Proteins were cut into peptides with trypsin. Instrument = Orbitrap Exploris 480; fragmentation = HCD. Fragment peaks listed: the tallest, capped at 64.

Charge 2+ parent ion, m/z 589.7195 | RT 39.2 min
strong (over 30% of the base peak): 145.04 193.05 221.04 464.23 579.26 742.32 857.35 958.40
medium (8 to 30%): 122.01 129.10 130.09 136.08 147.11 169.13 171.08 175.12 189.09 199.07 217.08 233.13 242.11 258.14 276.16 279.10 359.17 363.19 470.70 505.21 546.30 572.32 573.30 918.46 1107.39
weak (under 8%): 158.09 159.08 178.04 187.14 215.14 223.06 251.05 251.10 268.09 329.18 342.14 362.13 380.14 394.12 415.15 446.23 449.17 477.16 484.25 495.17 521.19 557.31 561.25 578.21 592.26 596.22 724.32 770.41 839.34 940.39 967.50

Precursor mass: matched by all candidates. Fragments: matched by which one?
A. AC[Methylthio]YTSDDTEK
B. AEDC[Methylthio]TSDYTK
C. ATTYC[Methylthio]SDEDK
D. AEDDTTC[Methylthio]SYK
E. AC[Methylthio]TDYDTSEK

E. The b and y ion matches total 5 for A, 2 for B, 2 for C, 2 for D and 10 for E.

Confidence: 0.99
Marked peaks: y1-H2O = 129.10, y1-NH3 = 130.09, imm Y = 136.08, y1 = 147.11, internal TS-H2O = 171.08, internal TS = 189.09, a2 = 193.05, internal TD-H2O = 199.07, internal TD = 217.08, b2 = 221.04, internal C[Methylthio]T-CO = 223.06, internal C[Methylthio]T = 251.05, internal DY-CO = 251.10, y2-H2O = 258.14, y2 = 276.16, internal DY = 279.10, internal TDY-H2O = 362.13, y3 = 363.19, internal TDY = 380.14, internal DYD = 394.12, y4-H2O = 446.23, y4 = 464.23, y8-H2O++ = 470.70, internal TDYD = 495.17, y5-H2O = 561.25, y5 = 579.26, y6-H2O = 724.32, y6 = 742.32, y7-H2O = 839.34, y7 = 857.35, y8-H2O = 940.39, y8 = 958.40, y9 = 1107.39